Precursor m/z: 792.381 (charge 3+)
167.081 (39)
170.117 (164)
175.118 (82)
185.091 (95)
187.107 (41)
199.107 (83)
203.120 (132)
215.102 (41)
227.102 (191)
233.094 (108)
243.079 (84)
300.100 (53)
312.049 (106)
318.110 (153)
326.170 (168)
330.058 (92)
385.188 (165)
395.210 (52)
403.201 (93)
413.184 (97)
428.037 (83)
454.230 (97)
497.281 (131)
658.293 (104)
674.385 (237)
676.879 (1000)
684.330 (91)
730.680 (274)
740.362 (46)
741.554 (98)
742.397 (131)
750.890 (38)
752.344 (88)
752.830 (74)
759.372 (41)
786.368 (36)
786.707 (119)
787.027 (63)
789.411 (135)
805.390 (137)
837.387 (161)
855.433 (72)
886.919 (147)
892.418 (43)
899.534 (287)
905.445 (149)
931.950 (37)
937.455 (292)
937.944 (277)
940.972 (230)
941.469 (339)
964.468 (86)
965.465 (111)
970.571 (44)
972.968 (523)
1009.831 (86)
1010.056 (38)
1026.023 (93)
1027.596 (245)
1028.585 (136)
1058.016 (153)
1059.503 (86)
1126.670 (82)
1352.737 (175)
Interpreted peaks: 175.118 (y1), 233.094 (a2), 243.079 (b2-H2O), 300.100 (b3-H2O), 318.110 (b3), 413.184 (b4-H2O), 684.330 (b7-H2O), 752.344 (y12^2), 786.368 (precursor-H2O^3), 786.707 (precursor-NH3^3), 805.390 (y14-CH4SO^2), 837.387 (y14^2), 886.919 (y15^2), 905.445 (y16-CH4SO^2), 937.455 (y16^2), 940.972 (y17-CH4SO^2), 941.469 (y17-CH4SO^2+i), 964.468 (y7), 972.968 (y17^2), 1026.023 (y19-CH4SO^2), 1058.016 (y19^2)
Peptide candidates:
- EMGIATVAVHSEADRNSM(ox)WVR, 0.90
Modified residues: oxidation on M18; Calculated mass: 2374.1158 Da; Share of listed intensity explained: 36%; Cleavages seen: 9 of 20; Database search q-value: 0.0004; Protein match: Biotin carboxylase (CCNA_01961, A0A0H3CAS3); Stretches of unproven order: E1-M2, A8-V9, H10-D14, R15-V20

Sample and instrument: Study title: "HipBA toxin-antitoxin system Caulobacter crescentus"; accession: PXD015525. Sample organism: Caulobacter vibrioides NA1000. Peptides were generated by digestion with trypsin. Acquisition details: instrument Q Exactive, fragmentation HCD.